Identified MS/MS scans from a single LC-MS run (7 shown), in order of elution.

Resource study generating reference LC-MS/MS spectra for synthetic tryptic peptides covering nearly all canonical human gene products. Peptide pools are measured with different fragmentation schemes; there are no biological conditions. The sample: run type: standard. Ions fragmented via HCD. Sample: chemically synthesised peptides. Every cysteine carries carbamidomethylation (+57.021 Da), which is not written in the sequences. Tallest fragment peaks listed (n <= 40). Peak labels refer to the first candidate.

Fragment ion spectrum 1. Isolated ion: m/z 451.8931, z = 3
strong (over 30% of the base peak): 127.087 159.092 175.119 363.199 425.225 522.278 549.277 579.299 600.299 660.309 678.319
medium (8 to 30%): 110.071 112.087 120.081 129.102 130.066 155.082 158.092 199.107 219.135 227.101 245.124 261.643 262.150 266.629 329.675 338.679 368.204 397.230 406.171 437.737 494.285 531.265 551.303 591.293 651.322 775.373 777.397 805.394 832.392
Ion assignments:
* 175.12 = y1
* 262.15 = y2
* 363.20 = y3
* 549.28 = y4
* 678.32 = y5
* 775.37 = y6
* 832.39 = y7
* 600.30 = y11^2+
* 155.08 = b2
* 368.20 = b4
* 425.23 = b5
* 522.28 = b6
* 261.64 = b6^2+
* 579.30 = b7
* 338.68 = b8^2+
* 805.39 = b9
* 158.09 = y1-NH3
* 245.12 = y2-NH3
* 531.27 = y4-H2O
* 266.63 = y4-NH3^2+
* 660.31 = y5-H2O
* 591.29 = y11-H2O^2+
* 329.68 = b8-H2O^2+
* 127.09 = a2
* 397.23 = a5
* 494.29 = a6
* 551.30 = a7
* 777.40 = a9
* 199.11 = internal-PE-CO
* 227.10 = internal-PE
* 112.09 = immonium R-NH3
* 159.09 = immonium W
Peptide call: GPGRGPGPEWTSR
Probability correct: 99%
Lower-ranked matches: none
Backbone bonds with an ion: 10 of 12
Precursor neutral mass: 1352.657 Da
Residues the ladder does not order: G1-P2, G3-R4

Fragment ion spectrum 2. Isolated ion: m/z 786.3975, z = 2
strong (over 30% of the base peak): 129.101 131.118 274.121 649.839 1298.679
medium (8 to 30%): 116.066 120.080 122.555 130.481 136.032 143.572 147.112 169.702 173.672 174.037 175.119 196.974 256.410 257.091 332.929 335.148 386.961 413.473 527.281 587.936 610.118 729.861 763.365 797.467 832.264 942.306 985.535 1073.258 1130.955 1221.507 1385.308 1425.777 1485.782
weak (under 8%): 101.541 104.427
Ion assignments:
* 147.11 = y1
* 797.47 = y6
* 985.54 = y8
* 1298.68 = y11
* 649.84 = y11^2+
* 729.86 = y12^2+
* 274.12 = b2
* 129.10 = y1-H2O
* 120.08 = immonium F
Peptide call: LCPSETSFFLSRK
Probability correct: 90%
Lower-ranked matches: none
Backbone bonds with an ion: 5 of 12
Precursor neutral mass: 1570.780 Da
Residues the ladder does not order: P3-E5, T6-S7, F8-R12

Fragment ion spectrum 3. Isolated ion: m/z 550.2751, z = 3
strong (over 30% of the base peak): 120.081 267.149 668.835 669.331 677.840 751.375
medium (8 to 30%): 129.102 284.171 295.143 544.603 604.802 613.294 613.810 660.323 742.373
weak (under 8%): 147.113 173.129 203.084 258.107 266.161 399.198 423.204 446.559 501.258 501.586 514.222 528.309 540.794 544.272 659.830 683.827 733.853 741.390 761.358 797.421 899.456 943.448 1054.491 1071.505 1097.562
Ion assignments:
* 147.11 = y1
* 284.17 = y2
* 399.20 = y3
* 514.22 = y4
* 613.29 = y5
* 741.39 = y6
* 1097.56 = y9
* 613.81 = y10^2+
* 677.84 = y11^2+
* 751.38 = y12^2+
* 295.14 = b2
* 423.20 = b3
* 129.10 = y1-H2O
* 266.16 = y2-H2O
* 604.80 = y10-H2O^2+
* 668.84 = y11-H2O^2+
* 669.33 = y11-NH3^2+
* 742.37 = y12-H2O^2+
* 267.15 = a2
* 544.27 = precursor-H2O^3+
* 544.60 = precursor-NH3^3+
* 258.11 = internal-QE
* 120.08 = immonium F
Peptide call: FFQEGWLKVDDHK
Probability correct: 99%
Lower-ranked matches: none
Backbone bonds with an ion: 10 of 12
Precursor neutral mass: 1647.803 Da
Residues the ladder does not order: G5-L7

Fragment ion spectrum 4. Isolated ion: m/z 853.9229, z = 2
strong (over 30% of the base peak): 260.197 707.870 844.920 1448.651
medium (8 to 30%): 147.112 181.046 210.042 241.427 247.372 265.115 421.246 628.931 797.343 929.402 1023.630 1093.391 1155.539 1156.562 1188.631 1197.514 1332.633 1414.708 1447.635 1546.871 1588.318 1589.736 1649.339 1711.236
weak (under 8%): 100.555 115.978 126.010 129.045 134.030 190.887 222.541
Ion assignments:
* 147.11 = y1
* 260.20 = y2
* 1188.63 = y9
* 1414.71 = y11
* 707.87 = y11^2+
* 1332.63 = b10
* 1447.64 = b11
* 265.12 = a2
* 844.92 = precursor-H2O^2+
* 1448.65 = b11 isotope
Peptide call: EYPELETRWQDLK
Probability correct: 90%
Lower-ranked matches: none
Backbone bonds with an ion: 5 of 12
Precursor neutral mass: 1705.831 Da
Residues the ladder does not order: E1-Y2, P3-E4, L5-Q10

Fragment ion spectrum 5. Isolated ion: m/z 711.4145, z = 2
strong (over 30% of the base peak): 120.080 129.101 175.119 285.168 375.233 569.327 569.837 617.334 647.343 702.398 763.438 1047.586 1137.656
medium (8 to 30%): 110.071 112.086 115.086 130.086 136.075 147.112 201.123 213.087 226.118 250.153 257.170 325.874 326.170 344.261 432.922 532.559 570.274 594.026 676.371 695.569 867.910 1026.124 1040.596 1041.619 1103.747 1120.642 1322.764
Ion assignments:
* 175.12 = y1
* 375.23 = y3
* 1040.60 = y9
* 1137.66 = y10
* 569.33 = y10^2+
* 285.17 = b3
* 1047.59 = b10
* 1120.64 = y10-NH3
* 257.17 = a3
* 702.40 = precursor-H2O^2+
* 201.12 = internal-LS
* 226.12 = internal-PQ
* 112.09 = immonium R-NH3
Peptide call: AGRPPQLVLDLSR
Probability correct: 90%
Lower-ranked matches: none
Backbone bonds with an ion: 4 of 12
Precursor neutral mass: 1420.814 Da
Residues the ladder does not order: A1-R3, P5-D10, L11-S12

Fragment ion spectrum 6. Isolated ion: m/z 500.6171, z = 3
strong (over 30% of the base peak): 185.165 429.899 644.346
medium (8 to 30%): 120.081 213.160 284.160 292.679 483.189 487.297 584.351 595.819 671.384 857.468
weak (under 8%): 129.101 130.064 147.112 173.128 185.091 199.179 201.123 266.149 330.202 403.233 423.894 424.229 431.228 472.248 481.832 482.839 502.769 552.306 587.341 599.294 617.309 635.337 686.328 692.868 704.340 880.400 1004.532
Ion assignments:
* 147.11 = y1
* 487.30 = y4
* 584.35 = y5
* 292.68 = y5^2+
* 671.38 = y6
* 857.47 = y7
* 1004.53 = y8
* 502.77 = y8^2+
* 552.31 = y9^2+
* 595.82 = y10^2+
* 644.35 = y11^2+
* 429.90 = y11^3+
* 213.16 = b2
* 129.10 = y1-H2O
* 635.34 = y11-H2O^2+
* 185.17 = a2
* 185.09 = internal-PS
* 266.15 = internal-PSV-H2O
* 284.16 = internal-PSV
* 431.23 = internal-PSVF
* 617.31 = internal-PSVFW
* 704.34 = internal-PSVFWS
* 120.08 = immonium F
Peptide call: VLPSVFWSPPSRK
Probability correct: 99%
Lower-ranked matches: none
Backbone bonds with an ion: 9 of 12
Precursor neutral mass: 1498.829 Da
Residues the ladder does not order: V1-L2, P10-R12

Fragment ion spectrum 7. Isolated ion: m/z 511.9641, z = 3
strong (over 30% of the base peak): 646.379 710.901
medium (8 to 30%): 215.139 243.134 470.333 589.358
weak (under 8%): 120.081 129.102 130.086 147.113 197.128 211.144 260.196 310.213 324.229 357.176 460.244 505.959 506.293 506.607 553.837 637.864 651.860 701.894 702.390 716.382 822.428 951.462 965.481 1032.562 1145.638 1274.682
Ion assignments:
* 147.11 = y1
* 260.20 = y2
* 470.33 = y4
* 553.84 = y9^2+
* 589.36 = y10^2+
* 646.38 = y11^2+
* 710.90 = y12^2+
* 243.13 = b2
* 357.18 = b3
* 965.48 = b8
* 1274.68 = b11
* 129.10 = y1-H2O
* 130.09 = y1-NH3
* 637.86 = y11-NH3^2+
* 701.89 = y12-H2O^2+
* 702.39 = y12-NH3^2+
* 215.14 = a2
* 505.96 = precursor-H2O^3+
* 506.29 = precursor-NH3^3+
* 197.13 = internal-VP
* 211.14 = internal-PL
* 310.21 = internal-VPL
* 324.23 = internal-PLL
* 120.08 = immonium F
Peptide call: LENAYRAFVPLLK
Probability correct: 99%
Lower-ranked matches: none
Backbone bonds with an ion: 8 of 12
Precursor neutral mass: 1532.870 Da
Residues the ladder does not order: Y5-F8, P10-L11